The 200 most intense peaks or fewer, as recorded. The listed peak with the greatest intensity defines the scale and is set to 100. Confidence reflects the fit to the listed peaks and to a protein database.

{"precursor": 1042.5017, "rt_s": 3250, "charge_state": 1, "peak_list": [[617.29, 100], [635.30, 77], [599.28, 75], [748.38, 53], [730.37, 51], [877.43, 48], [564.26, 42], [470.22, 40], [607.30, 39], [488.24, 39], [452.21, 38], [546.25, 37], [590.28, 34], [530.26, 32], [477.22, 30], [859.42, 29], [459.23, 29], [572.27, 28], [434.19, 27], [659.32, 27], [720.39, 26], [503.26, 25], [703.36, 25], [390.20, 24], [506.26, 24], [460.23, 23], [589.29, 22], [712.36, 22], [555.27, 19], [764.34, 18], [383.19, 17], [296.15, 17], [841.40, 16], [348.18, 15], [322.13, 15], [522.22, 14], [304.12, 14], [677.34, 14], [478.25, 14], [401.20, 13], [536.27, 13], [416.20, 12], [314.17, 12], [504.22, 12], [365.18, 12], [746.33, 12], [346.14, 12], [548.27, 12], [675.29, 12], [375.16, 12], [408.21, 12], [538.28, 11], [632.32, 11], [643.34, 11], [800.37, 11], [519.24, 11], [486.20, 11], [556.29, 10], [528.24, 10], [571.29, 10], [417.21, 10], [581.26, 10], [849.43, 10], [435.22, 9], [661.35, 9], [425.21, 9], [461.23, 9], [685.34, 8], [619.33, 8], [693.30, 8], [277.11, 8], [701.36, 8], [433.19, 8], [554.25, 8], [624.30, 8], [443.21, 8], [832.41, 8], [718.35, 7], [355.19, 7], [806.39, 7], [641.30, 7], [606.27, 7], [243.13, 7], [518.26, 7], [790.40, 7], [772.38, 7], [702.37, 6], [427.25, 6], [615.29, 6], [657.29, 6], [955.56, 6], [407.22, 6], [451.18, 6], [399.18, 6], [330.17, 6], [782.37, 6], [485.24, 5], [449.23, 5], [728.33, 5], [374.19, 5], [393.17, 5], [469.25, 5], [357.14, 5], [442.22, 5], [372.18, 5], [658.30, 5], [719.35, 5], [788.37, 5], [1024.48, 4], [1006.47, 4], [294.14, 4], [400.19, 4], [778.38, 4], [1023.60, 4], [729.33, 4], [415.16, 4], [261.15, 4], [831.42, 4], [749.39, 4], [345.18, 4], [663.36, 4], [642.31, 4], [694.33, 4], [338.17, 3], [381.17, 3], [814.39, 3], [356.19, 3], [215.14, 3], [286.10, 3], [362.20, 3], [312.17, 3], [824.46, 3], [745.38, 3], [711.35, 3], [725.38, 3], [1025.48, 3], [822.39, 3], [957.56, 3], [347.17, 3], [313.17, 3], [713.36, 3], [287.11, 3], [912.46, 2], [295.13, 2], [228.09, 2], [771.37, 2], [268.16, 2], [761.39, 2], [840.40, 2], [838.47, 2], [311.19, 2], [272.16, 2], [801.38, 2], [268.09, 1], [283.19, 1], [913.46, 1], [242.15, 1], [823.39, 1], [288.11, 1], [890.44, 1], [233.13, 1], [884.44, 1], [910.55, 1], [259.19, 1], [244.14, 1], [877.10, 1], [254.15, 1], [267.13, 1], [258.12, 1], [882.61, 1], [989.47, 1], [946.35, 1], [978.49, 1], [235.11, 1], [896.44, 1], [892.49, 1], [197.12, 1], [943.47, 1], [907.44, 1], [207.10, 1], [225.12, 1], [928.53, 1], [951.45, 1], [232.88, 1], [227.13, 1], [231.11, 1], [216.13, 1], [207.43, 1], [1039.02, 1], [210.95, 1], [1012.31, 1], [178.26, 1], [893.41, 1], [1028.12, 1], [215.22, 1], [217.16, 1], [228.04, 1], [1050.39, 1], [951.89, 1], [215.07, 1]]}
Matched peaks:
m/z 215.14: a2
m/z 243.13: b2
m/z 254.15: LAS-H2O internal
m/z 272.16: LAS internal
m/z 277.11: y2-H2O
m/z 295.13: y2
m/z 304.12: SSF-H2O internal
m/z 314.17: b3
m/z 322.13: SSF internal
m/z 348.18: SFL internal
m/z 383.19: b4-H2O
m/z 390.20: y3-H2O
m/z 393.17: ASSF internal
m/z 401.20: b4
m/z 408.21: y3
m/z 435.22: SSFL internal
m/z 460.23: a5
m/z 461.23: a5 M+1
m/z 470.22: b5-H2O
m/z 477.22: SFLE internal
m/z 488.24: b5
m/z 555.27: y4
m/z 607.30: a6
m/z 617.29: b6-H2O
m/z 624.30: y5-H2O
m/z 635.30: b6
m/z 711.35: y6-H2O
m/z 720.39: a7
m/z 730.37: b7-H2O
m/z 748.38: b7
m/z 749.39: b7 M+1
m/z 782.37: y7-H2O
m/z 800.37: y7
m/z 801.38: y7 M+1
m/z 849.43: a8
m/z 859.42: b8-H2O
m/z 877.43: b8
m/z 1024.48: parent-H2O
m/z 1025.48: parent-H2O M+1
Matches:
1) ELASSFLEF, 99%
Mods: none | Elemental formula: C49H71N9O16 | Mass error: -7.1 ppm | Explained intensity: 40% | Cleavages seen: 7 of 8 | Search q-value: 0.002 | Organism: Homo sapiens | Measured neutral mass: 1041.494 Da | Order not shown by the fragments: E1-L2

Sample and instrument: Organism: Homo sapiens. Recorded for this sample: material: pleural effusion cells; clinical group: epithelioid malignant pleural mesothelioma; extract: HLA class I peptides (W6/32 immunoprecipitation). The samples were not digested with a protease. Tandem mass spectra were obtained on Bruker Daltonics timsTOF series.